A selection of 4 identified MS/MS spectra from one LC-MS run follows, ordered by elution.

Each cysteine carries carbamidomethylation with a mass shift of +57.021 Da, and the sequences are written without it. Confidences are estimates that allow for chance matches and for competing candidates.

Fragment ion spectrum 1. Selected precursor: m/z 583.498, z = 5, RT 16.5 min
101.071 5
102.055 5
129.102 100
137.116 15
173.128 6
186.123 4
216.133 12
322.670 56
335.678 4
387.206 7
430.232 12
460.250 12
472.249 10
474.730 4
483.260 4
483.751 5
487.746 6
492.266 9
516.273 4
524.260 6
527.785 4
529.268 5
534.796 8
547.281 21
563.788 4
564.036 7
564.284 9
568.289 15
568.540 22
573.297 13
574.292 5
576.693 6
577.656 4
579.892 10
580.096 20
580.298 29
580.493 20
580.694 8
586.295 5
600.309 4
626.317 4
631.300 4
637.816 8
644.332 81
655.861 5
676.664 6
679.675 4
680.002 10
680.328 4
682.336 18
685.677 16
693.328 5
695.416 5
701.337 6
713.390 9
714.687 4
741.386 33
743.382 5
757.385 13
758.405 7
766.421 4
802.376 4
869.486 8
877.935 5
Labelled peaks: 101.07 [imm Q], 173.13 [a2], 186.12 [internal GK], 216.13 [internal KS], 322.67 [y6 2+], 335.68 [b6 2+], 387.21 [y11 3+], 430.23 [y8 2+], 460.25 [y4], 472.25 [b4], 483.26 [b9-H2O 2+], 483.75 [b9-NH3 2+], 487.75 [y9 2+], 492.27 [b9 2+], 527.79 [b10 2+], 529.27 [y5-H2O], 547.28 [y5], 573.30 [b5], 579.89 [prec-H2O 5+], 580.10 [prec-NH3 5+], 580.30 [y11 2+], 626.32 [y6-H2O], 637.82 [y12 2+], 644.33 [y6], 655.86 [b12 2+], 682.34 [y19 3+], 685.68 [b19 3+], 693.33 [y13-NH3 2+], 713.39 [a7], 714.69 [b20 3+], 741.39 [b7], 757.39 [b21 3+], 802.38 [y15 2+], 869.49 [b8], 877.94 [b16 2+]
Peptide call: SIRDTPAKNAQKSNQN[Deamidated]GKDSKPSSTPR (confident)
PTMs: deamidation on N16
Molecular formula: C118H201N41O45

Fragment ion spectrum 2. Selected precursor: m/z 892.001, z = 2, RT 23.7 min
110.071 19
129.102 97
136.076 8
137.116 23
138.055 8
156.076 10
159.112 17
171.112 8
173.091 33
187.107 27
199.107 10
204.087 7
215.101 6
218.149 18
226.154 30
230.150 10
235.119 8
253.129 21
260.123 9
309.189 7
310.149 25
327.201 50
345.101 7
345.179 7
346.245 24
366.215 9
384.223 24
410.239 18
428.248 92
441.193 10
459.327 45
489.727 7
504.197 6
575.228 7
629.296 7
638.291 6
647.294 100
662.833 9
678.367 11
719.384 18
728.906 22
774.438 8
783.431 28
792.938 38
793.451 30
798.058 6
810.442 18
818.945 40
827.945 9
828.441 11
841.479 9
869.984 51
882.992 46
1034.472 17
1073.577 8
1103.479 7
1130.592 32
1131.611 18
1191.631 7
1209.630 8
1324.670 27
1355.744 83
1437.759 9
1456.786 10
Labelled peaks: 129.10 [y1-H2O], 159.11 [internal SV-CO], 171.11 [a2], 187.11 [internal SV], 199.11 [b2], 218.15 [y2], 226.15 [internal PK], 230.15 [internal KT], 309.19 [b3-H2O], 327.20 [b3], 346.25 [y3], 384.22 [internal TPKG], 410.24 [b4-H2O], 428.25 [b4], 459.33 [y4], 662.83 [b13 2+], 678.37 [y13 2+], 719.38 [b14 2+], 728.91 [y14 2+], 774.44 [b15-H2O 2+], 783.43 [b15 2+], 792.94 [y15 2+], 810.44 [b16-NH3 2+], 818.95 [b16 2+], 841.48 [y16 2+], 882.99 [prec-H2O 2+], 1073.58 [y10], 1130.59 [y11], 1191.63 [b12-H2O], 1209.63 [b12], 1324.67 [b13], 1355.74 [y13], 1437.76 [b14], 1456.79 [y14]
Peptide call: TPKTPKGPSSVEDIKAK (confident)
PTMs: none
Molecular formula: C78H135N21O26

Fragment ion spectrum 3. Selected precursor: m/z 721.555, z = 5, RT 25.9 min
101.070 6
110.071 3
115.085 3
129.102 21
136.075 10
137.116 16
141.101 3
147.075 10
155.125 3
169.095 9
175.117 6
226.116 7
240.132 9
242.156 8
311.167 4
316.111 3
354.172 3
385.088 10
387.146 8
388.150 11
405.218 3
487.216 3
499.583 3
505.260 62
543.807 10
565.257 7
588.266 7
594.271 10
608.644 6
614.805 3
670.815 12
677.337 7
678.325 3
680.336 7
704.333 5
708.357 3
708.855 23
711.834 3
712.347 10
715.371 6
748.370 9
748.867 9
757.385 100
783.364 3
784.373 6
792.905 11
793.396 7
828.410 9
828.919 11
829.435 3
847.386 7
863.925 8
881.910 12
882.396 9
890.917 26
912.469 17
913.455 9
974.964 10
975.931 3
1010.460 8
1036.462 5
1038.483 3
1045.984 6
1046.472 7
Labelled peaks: 101.07 [imm Q], 141.10 [internal AP-CO], 169.10 [internal AP], 175.12 [y1], 226.12 [internal QP], 240.13 [internal PAA], 311.17 [internal PAAA], 316.11 [internal EEG], 354.17 [internal QPQ], 505.26 [y14 3+], 543.81 [y9 2+], 565.26 [b15 3+], 594.27 [b16 3+], 608.64 [y18 3+], 670.82 [b12 2+], 680.34 [y20 3+], 708.86 [y13 2+], 715.37 [y6-NH3], 748.37 [y14-H2O 2+], 748.87 [y14-NH3 2+], 757.39 [y14 2+], 783.36 [b14 2+], 784.37 [y15-NH3 2+], 792.91 [y15 2+], 828.41 [y16 2+], 828.92 [y16 2+ 13C], 847.39 [b15 2+], 863.93 [y17 2+], 881.91 [b16-H2O 2+], 882.40 [b16-NH3 2+], 890.92 [b16 2+], 912.47 [y18 2+], 974.96 [b18 2+], 1010.46 [b19 2+], 1045.98 [b20 2+]
Peptide call: [Acetyl]-MEEGGRDKAPVQPQQSPAAAPGGTDEKPSGKERR (fairly confident)
PTMs: acetylation on the N-terminus
Molecular formula: C148H243N49O54S

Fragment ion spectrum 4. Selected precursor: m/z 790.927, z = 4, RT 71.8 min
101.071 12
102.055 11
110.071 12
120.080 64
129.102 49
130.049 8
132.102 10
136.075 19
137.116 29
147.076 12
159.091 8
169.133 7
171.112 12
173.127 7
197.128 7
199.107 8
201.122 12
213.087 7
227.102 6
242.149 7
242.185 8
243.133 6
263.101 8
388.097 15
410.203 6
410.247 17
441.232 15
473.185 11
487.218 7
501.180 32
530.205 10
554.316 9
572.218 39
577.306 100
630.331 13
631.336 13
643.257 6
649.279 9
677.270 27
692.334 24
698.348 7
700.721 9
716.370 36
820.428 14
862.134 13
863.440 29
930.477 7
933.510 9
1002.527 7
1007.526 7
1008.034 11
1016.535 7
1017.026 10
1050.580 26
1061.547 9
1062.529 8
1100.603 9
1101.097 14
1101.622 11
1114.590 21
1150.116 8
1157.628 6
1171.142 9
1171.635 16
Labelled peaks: 120.08 [imm F], 169.13 [internal PV-CO], 171.11 [internal PT-CO], 173.13 [internal IS-CO], 197.13 [internal PV], 199.11 [internal PT], 201.12 [internal IS], 213.09 [internal PD], 242.19 [internal LK], 263.10 [internal DF], 577.31 [y5], 692.33 [y6], 700.72 [y19 3+], 716.37 [b6], 820.43 [y7], 862.13 [b23 3+], 863.44 [b7], 933.51 [y8], 1007.53 [b18-H2O 2+], 1008.03 [b18-H2O 2+ 13C], 1016.54 [b18 2+], 1050.58 [y19 2+], 1061.55 [b9], 1101.10 [y20 2+], 1114.59 [b20 2+], 1171.14 [b21 2+], 1171.64 [b21 2+ 13C]
Peptide call: IRSFPDFPTPGVVFRDISPVLKDPASFR (fairly confident)
PTMs: none
Molecular formula: C148H226N38O39

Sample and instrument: The sample is from Homo sapiens. Sample details: material: cell lysate; method: SILAC, Q Exactive; silac pair: MCF-10A vs MCF-7. The digest was prepared with trypsin. Peptide fragmentation: HCD.